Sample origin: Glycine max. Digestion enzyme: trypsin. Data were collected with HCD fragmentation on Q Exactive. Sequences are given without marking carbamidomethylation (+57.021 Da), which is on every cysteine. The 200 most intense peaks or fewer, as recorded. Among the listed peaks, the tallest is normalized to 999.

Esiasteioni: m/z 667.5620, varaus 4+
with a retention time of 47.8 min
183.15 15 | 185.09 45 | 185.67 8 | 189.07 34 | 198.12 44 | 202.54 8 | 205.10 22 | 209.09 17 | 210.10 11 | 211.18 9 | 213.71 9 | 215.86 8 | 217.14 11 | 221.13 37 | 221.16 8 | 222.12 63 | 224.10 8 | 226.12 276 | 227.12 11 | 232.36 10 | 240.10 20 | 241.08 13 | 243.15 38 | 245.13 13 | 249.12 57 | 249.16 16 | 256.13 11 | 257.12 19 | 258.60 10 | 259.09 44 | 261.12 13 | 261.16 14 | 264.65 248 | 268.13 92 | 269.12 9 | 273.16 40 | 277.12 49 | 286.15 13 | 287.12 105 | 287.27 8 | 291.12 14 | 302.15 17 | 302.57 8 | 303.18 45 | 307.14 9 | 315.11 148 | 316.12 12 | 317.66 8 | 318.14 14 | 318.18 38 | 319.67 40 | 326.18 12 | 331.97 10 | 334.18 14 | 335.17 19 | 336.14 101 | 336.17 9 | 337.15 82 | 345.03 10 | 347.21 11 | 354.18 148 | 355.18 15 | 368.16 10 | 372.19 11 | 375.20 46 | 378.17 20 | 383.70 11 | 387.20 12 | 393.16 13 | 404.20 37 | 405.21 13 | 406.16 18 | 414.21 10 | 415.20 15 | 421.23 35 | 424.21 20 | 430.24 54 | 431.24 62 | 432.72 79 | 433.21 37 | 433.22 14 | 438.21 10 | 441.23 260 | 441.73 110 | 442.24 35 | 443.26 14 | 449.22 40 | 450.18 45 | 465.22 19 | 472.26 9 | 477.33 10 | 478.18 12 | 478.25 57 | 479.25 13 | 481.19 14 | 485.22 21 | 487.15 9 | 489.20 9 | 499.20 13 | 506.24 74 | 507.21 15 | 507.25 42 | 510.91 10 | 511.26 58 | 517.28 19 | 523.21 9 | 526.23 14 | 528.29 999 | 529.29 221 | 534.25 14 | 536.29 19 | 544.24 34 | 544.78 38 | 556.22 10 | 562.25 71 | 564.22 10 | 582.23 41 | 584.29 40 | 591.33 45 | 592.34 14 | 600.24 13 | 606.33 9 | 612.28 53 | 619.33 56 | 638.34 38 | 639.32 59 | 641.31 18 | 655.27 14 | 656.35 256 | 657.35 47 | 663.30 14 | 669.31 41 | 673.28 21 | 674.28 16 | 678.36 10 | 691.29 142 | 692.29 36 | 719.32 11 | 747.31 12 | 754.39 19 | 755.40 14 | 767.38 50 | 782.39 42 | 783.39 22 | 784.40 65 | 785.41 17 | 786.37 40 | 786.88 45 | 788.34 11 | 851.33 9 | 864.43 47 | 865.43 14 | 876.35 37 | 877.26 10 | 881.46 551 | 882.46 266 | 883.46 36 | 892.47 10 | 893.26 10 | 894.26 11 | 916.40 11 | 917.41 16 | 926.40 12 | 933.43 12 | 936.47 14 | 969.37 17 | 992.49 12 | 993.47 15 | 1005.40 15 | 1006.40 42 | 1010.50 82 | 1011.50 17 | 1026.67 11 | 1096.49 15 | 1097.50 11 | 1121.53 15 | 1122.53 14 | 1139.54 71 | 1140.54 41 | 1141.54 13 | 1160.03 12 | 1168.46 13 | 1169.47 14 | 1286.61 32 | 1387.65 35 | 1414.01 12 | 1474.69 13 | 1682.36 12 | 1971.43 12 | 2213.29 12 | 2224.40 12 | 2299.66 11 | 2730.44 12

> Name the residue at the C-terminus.
R, arginine.

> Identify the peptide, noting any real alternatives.
1. GIFGMIYPGCPSTFEEPQQPQQR (0.99)

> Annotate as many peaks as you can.
528.29 y4+
881.46 y7+
226.12 int PQ
882.46 y7+ isotope
441.23 y7++
656.35 y5+
264.65 y4++
529.29 y4+ isotope
354.18 int PQQ
315.11 int PGC
691.29 int PSTFEE
441.73 y7++ isotope
336.14 int FGM
1010.50 y8+
432.72 y7-NH3++
506.24 b5+
562.25 int PSTFE
1139.54 y9+
784.40 y6+
431.24 y3+
639.32 y5-NH3+
511.26 y4-NH3+
249.12 int TF
478.25 a5+
619.33 b6+
767.38 y6-NH3+
277.12 int FE
864.43 y7-NH3+
657.35 y5+ isotope
375.20 b4+
591.33 a6+
786.88 y13++ isotope
185.09 int PS
303.18 y2+
198.12 int PQ-CO
259.09 int EE
782.39 b7+
507.25 b5+ isotope
1140.54 y9+ isotope
449.22 int IFGM
786.37 y13++
318.18 b3+
221.13 int TF-CO
433.21 int PSTF
692.29 int PSTFEE isotope
883.46 y7+ 2nd isotope
442.24 y7++ 2nd isotope
1387.65 y11+
189.07 int GM
1286.61 y10+
783.39 b7+ isotope
205.10 int FG
378.17 int TFE
257.12 int QQ
465.22 int GMIY
754.39 a7+
406.16 int FEE
1011.50 y8+ isotope
302.15 int GMI
785.41 y6+ isotope
355.18 int PQQ isotope
507.21 int TFEE
1096.49 b10+
1121.53 y9-H2O+
993.47 y8-NH3+
755.40 a7+ isotope
592.34 a6+ isotope
1122.53 y9-H2O+ isotope
261.16 int IF
318.14 int YPG
936.47 b9+
865.43 y7-NH3+ isotope
433.22 y7-NH3++ isotope
241.08 int EE-H2O
1141.54 y9+ 2nd isotope
499.20 int PGCPS
479.25 a5+ isotope
1474.69 y12+
261.12 int YP
286.15 y2-NH3+
600.24 int PGCPST
245.13 int MI
478.18 int YPGC
316.12 int PGC isotope
992.49 y8-H2O+
347.21 a4+
1097.50 b10+ isotope
217.14 int MI-CO
227.12 int PQ isotope
256.13 y4-NH3++
414.21 y3-NH3+

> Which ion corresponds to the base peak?
Ion: y4+. m/z: 528.29. Corresponds to the last 4 residues (PQQR), charge 1+.

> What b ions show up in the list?
b3, b4, b5, b6, b7, b9 and b10.

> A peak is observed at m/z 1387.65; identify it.
The ion observed at m/z 1387.65 is y11+. It represents the last 11 residues (TFEEPQQPQQR), charge 1+.

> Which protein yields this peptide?
Glycinin G1 (GY1, P04776), residues 98 to 120.